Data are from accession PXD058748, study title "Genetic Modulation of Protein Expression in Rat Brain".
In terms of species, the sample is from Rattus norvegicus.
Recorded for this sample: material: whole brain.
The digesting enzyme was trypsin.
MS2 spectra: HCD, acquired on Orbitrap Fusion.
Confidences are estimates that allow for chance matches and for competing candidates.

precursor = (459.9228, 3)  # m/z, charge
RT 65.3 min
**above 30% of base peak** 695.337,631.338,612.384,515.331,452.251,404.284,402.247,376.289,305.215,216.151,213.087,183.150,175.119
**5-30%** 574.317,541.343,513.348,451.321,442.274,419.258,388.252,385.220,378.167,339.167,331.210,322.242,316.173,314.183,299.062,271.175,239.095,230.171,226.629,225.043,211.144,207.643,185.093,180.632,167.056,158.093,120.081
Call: [TMTpro]-M[Oxidation]ADGAPLAGVR (0.99)
Elemental formula: C52[13C]7H101N15[15N]2O18S
Calculated monoisotopic mass: 1376.7407 Da
Mass error: +4.3 ppm
Intensity explained: 47%
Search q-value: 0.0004
Species: Rattus norvegicus
Stretches of unproven order: A2-G4, G9-V10
Peak annotations: y1+ +R at 175.119, y3+ +GV at 331.210, y4+ +A at 402.247, y5+ +L at 515.331, y6+ +P at 612.384, b1+ +[TMTpro]-M[Oxidation] at 452.251, b4+ +ADG at 695.337, y1-NH3+ at 158.093, y3-NH3+ at 314.183, y4-NH3+ at 385.220, b3-CH4SO+ at 574.317, b4-CH4SO+ at 631.338, cleaved tag at 305.215